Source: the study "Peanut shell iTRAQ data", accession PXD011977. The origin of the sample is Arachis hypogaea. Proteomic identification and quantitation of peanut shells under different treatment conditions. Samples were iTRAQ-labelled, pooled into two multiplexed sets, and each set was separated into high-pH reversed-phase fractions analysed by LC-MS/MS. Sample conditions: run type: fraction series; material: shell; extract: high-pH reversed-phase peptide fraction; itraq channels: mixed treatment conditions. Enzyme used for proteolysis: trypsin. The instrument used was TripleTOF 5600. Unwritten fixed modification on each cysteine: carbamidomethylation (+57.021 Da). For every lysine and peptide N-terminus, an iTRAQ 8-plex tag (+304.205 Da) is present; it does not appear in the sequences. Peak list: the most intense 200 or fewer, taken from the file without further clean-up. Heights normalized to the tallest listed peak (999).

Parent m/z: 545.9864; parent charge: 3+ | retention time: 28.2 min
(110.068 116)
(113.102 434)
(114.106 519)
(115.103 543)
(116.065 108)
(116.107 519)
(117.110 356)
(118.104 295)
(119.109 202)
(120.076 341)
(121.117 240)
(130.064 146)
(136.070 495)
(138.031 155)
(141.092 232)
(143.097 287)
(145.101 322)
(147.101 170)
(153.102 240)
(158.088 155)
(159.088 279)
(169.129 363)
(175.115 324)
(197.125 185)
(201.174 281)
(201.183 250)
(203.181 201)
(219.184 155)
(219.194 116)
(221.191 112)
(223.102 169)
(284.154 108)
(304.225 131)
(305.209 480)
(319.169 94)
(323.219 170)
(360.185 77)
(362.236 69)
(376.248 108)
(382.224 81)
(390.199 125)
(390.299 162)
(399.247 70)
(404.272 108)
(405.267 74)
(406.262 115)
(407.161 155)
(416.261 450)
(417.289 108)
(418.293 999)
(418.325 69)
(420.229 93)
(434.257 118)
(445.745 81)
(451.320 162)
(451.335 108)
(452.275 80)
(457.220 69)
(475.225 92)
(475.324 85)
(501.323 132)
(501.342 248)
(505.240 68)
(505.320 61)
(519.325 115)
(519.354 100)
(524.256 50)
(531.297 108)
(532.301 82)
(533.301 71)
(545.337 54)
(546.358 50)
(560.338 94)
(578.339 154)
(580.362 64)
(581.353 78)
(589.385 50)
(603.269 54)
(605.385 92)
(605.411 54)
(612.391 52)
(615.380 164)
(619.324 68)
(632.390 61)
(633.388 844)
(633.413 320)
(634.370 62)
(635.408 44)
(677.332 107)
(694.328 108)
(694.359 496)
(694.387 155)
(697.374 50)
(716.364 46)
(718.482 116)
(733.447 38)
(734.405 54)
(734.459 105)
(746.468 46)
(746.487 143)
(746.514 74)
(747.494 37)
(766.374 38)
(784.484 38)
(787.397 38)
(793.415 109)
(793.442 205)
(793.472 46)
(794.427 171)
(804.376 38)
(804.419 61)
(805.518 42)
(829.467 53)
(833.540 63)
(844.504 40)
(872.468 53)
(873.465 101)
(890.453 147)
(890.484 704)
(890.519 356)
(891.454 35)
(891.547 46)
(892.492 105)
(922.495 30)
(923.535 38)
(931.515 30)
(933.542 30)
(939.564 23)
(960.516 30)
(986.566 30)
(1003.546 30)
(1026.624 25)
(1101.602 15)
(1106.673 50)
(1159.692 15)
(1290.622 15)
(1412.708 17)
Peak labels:
* 113.102 = reporter ion
* 114.106 = reporter ion
* 115.103 = reporter ion
* 116.107 = reporter ion
* 117.110 = reporter ion
* 118.104 = reporter ion
* 119.109 = reporter ion
* 121.117 = reporter ion
* 390.299 = a1
* 407.161 = int(YDQ)
* 416.261 = y3
* 418.293 = b1
* 445.745 = y7 2+
* 475.225 = int(PVYD)
* 501.342 = b2-H2O
* 519.354 = b2
* 531.297 = y4
* 605.385 = a3
* 615.380 = b3-H2O
* 633.388 = b3
* 677.332 = y5-NH3
* 694.359 = y5
* 716.364 = int(PVYDQI)
* 718.482 = a4
* 746.468 = b4
* 793.415 = y6
* 872.468 = y7-H2O
* 873.465 = y7-NH3
* 890.484 = y7
* 1003.546 = y8
Candidates:
1. ITNLPVYDQIR, 0.99
PTMs: only the fixed ones | Theoretical neutral mass: 1634.9299 Da | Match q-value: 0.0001 | Observed mass: 1634.937 Da